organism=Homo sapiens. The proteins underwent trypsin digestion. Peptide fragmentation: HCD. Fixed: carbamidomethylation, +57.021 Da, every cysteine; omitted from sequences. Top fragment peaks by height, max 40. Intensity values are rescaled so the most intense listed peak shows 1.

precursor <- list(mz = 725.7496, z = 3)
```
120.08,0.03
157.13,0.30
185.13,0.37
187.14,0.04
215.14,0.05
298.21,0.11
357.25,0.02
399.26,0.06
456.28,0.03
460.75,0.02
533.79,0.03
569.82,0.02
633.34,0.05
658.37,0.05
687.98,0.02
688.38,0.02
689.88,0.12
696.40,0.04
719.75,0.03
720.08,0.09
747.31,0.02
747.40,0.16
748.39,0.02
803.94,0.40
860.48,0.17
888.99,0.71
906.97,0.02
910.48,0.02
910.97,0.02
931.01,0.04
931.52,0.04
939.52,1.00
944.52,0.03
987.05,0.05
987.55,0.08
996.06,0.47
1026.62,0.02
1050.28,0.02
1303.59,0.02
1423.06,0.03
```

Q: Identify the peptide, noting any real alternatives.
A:
1. ALLTGLLDLQARYPQFISR | 0.99

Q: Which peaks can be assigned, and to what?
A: y16^2 939.52, y15^2 888.99, y17^2 996.06, y13^2 803.94, b2 185.13, a2 157.13, y14^2 860.48, y12^2 747.40, y11^2 689.88, b3 298.21, y17-17^2 987.55, b4 399.26, y10^2 633.34, int. LT 215.14, y17-18^2 987.05, int. LT-28 187.14, y16-17^2 931.01, p-18^3 719.75, imm(F) 120.08, b5 456.28, y8^2 533.79, y7 910.48

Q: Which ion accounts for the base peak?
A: Identity of m/z 939.52: y16^2 - the last 16 residues (TGLLDLQARYPQFISR), charge 2+.

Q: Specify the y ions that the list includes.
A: y7, y8, y10, y11, y12, y13, y14, y15, y16 and y17.

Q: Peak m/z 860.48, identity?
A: Identity of m/z 860.48: y14^2 - the last 14 residues (LLDLQARYPQFISR), charge 2+.

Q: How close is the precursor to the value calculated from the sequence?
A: Error +2.7 ppm vs. calculated m/z 725.7477.